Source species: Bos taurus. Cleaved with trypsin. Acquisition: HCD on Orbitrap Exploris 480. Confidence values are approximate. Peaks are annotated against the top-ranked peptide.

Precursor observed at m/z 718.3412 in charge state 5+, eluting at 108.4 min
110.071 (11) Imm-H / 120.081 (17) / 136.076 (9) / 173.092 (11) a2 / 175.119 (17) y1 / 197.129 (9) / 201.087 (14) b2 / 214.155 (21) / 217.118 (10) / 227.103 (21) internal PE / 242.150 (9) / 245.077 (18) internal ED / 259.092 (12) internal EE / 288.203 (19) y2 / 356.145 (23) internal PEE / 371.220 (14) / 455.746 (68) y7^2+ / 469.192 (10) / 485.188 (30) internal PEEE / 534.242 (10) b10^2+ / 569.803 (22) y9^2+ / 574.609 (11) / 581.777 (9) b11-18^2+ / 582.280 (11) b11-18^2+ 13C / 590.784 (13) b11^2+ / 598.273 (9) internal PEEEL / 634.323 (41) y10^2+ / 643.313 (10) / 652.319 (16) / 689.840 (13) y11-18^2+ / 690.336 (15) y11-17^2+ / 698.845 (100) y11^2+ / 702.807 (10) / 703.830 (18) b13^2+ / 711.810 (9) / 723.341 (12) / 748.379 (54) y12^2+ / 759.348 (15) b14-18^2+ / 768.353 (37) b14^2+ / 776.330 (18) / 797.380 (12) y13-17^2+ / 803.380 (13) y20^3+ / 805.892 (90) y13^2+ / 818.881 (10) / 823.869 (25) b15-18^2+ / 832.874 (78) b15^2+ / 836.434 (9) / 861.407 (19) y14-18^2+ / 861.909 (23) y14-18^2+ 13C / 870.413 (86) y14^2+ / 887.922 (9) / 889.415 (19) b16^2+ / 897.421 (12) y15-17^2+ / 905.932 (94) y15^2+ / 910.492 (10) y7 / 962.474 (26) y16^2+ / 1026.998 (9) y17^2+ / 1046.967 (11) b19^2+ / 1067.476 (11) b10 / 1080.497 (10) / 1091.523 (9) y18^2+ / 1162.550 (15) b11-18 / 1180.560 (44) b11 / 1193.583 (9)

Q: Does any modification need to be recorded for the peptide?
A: No modifications to list.

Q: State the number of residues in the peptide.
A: Its length is 31 residues.

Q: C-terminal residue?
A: R, that is, arginine.

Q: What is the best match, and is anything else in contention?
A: EAGHGTQKEEIPEEELAEDVEEIDHAERELR - 99%

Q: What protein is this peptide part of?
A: Calcium-transporting ATPase (ATP2B1, A0A3Q1ND98), residues 1071 to 1101; number of other genes with the same peptide: 1.

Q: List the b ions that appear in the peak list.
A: b2, b10, b11, b13, b14, b15, b16 and b19.

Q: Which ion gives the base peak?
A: mz=698.845; ion=y11^2+; description=the last 11 residues (EEIDHAERELR), charge 2+